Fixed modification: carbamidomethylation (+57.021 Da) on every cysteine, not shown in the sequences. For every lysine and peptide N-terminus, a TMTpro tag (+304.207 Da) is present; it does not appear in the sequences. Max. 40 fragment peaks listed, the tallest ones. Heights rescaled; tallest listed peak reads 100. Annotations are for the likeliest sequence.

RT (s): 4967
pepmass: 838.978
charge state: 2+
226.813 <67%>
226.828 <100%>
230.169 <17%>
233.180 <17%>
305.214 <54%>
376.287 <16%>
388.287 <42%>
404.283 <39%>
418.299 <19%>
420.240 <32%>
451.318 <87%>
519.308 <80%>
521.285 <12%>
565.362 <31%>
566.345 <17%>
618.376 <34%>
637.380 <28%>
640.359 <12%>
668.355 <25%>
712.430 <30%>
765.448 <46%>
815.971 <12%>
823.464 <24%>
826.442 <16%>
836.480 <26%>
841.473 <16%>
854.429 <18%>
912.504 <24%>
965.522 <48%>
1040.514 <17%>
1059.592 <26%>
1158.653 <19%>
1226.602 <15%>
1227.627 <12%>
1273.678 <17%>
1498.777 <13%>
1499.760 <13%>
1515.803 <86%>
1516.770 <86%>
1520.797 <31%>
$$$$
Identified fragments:
y1	451.318
y2	565.362
y3	712.430
y4	841.473
y5	912.504
y6	1059.592
y7	1158.653
y8	1273.678
b1	404.283
b2	519.308
b3	618.376
b4	765.448
b5	836.480
b6	965.522
y4-H2O	823.464
y6-H2O²⁺	521.285
a1	376.287
intact tag	305.214
Proposed peptide: VDVFAEFNK (very strong)
Modifications: only the fixed ones; Formula: C66[13C]14H123N13[15N]4O21; Theoretical neutral mass: 1675.9431 Da; Share of listed intensity explained: 47%; From protein: Uncharacterized protein (Bd2737, Q6MJN5); Order not shown by the fragments: none

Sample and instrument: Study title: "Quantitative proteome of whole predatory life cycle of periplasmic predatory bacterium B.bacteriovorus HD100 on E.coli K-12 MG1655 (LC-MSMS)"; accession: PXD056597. Organism of origin: Bdellovibrio bacteriovorus HD100. Sample conditions: strain: HD100 and K-12 MG1655; material: cell pellet; genotype: wild type; medium: Ca/HEPES buffer. Enzymatic digestion was performed using trypsin. MS instrument: Orbitrap Fusion Lumos.